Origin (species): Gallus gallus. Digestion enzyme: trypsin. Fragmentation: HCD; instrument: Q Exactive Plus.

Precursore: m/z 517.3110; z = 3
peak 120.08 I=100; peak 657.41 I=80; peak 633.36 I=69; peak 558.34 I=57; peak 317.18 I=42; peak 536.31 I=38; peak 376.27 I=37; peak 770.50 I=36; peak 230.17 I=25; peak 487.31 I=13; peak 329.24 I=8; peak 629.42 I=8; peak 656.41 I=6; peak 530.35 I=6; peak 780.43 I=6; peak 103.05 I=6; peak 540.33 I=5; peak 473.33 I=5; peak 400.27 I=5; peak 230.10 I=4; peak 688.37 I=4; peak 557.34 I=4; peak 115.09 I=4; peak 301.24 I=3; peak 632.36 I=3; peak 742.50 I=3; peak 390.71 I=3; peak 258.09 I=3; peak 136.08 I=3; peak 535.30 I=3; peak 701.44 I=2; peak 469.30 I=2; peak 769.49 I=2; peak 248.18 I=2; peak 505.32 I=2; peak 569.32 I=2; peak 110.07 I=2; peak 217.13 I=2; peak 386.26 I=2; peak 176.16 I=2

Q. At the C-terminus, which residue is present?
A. K = lysine.

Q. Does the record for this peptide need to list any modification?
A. Yes, it carries a TMT 6/10/11-plex tag on the N-terminus, carbamidomethylation on C9 and a TMT 6/10/11-plex tag on K10.

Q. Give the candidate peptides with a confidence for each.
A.
  (tmt)-VASAVLFPC(cam)K(tmt): secure, 99%

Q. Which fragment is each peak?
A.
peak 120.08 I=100 F immonium; peak 657.41 I=80 b5; peak 633.36 I=69 y3; peak 558.34 I=57 b4; peak 317.18 I=42 y3(2+); peak 536.31 I=38 y2; peak 376.27 I=37 y1; peak 770.50 I=36 b6; peak 230.17 I=25 tag ion; peak 487.31 I=13 b3; peak 329.24 I=8 b1; peak 629.42 I=8 a5; peak 656.41 I=6 ?; peak 530.35 I=6 a4; peak 780.43 I=6 y4; peak 103.05 I=6 ?; peak 540.33 I=5 b4-H2O; peak 473.33 I=5 ?; peak 400.27 I=5 b2; peak 230.10 I=4 internal-PC(cam)-CO; peak 688.37 I=4 ?; peak 557.34 I=4 ?; peak 115.09 I=4 ?; peak 301.24 I=3 a1; peak 632.36 I=3 ?; peak 742.50 I=3 a6; peak 390.71 I=3 y4(2+); peak 258.09 I=3 internal-PC(cam); peak 136.08 I=3 ?; peak 535.30 I=3 ?; peak 701.44 I=2 ?; peak 469.30 I=2 b3-H2O; peak 769.49 I=2 ?; peak 248.18 I=2 ?; peak 505.32 I=2 ?; peak 569.32 I=2 ?; peak 110.07 I=2 ?; peak 217.13 I=2 ?; peak 386.26 I=2 ?; peak 176.16 I=2 ?